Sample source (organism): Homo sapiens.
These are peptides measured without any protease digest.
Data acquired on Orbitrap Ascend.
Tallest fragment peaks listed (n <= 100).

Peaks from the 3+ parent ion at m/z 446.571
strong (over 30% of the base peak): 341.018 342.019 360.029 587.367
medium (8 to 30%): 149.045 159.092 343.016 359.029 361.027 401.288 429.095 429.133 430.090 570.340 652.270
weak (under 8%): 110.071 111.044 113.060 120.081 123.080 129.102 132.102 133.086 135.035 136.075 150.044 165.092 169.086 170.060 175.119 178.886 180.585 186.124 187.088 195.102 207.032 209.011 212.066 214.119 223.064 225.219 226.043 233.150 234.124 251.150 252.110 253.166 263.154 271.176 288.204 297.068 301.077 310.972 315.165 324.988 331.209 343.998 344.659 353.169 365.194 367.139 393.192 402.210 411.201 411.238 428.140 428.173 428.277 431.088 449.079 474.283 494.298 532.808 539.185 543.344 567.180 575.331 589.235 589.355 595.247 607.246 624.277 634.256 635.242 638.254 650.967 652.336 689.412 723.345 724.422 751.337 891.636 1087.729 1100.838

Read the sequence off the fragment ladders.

With m/z 446.571 and charge 3+, the precursor has a neutral mass of 1336.691 Da.

Starting from water plus a proton (19.018), the y series reads from the C-terminus:
y1 132.102: +113.084 = L/I
y2 288.204: +156.102 = R
y3 401.288: +113.084 = L/I
y4 587.367: +186.079 = W
Gap from the last y ion to MH+: 750.33 = a stretch of undetermined residues

Starting from a proton (1.007), the b series reads from the N-terminus:
b2 251.150: +250.143 = a gap that may be H + L/I (this step gives no order)
b3 365.194: +114.044 = N
b5 595.247: +230.053 = tentatively D + D
b6 652.270: +57.023 = G
b7 751.337: +99.067 = V

The steps fix [250.143 Da]N[230.053 Da]GVWLRL, where a mass stands for residues that they leave open. Read L as L or I.

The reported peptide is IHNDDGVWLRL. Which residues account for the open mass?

IH accounts for the 250.143 gap (calc. 250.143).
DD accounts for the 230.053 gap (calc. 230.054).
The peptide's calculated mass is 1336.689 Da.

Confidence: 99%
Assignments: y1 at 132.102, y2 at 288.204, y3 at 401.288, y4 at 587.367, b2 at 251.150, b3 at 365.194, b5 at 595.247, b6 at 652.270, b7 at 751.337, y2-NH3 at 271.176, y4-NH3 at 570.340, b6-H2O at 634.256, b6-NH3 at 635.242, a6 at 624.277, a7 at 723.345, int(HND) at 367.139, Imm-H at 110.071, Imm-W at 159.092